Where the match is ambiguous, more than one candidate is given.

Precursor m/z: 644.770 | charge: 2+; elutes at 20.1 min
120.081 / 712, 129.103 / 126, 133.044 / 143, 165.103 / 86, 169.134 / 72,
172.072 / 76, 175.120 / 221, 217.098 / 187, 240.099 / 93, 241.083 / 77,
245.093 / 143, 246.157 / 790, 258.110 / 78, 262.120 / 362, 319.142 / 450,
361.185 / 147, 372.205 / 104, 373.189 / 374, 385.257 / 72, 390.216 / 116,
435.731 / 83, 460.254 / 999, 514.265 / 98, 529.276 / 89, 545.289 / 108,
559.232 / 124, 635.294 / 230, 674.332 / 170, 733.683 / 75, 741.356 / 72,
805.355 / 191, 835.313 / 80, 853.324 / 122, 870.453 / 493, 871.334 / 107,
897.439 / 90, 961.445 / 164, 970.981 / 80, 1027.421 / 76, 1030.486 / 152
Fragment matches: 175.12 [y1] | 246.16 [y2] | 361.19 [y3] | 460.25 [y4] | 871.33 [y7] | 1027.42 [y9] | 262.12 [b2] | 319.14 [b3] | 853.32 [y7-18] | 245.09 [b2-17] | 172.07 [internal NG] | 120.08 [immonium F]
Top hit: FNGVEMC(triox)VDAR
Confidence in the match: probable
Chemical formula: C51H81N15O20S2
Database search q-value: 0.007
Protein match: Histone-lysine N-methyltransferase SETD5 (SETD5, Q9C0A6)
Residues: 331-341
Precursor neutral mass: 1287.525 Da

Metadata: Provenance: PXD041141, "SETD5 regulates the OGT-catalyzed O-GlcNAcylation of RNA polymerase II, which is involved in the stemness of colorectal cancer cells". The biological material was derived from Homo sapiens. Experimental condition: strain: HEK293T; material: cells, anti-FLAG immunoprecipitate (SETD5 gel band); genotype: Flag-SETD5 and OGT overexpression; treatment: Thiamet-G (OGA inhibitor); extract: anti-FLAG immunoprecipitation, in-gel tryptic digest. Cleavage enzyme: trypsin. The instrument in this experiment was Orbitrap Fusion Lumos; ions were fragmented by HCD.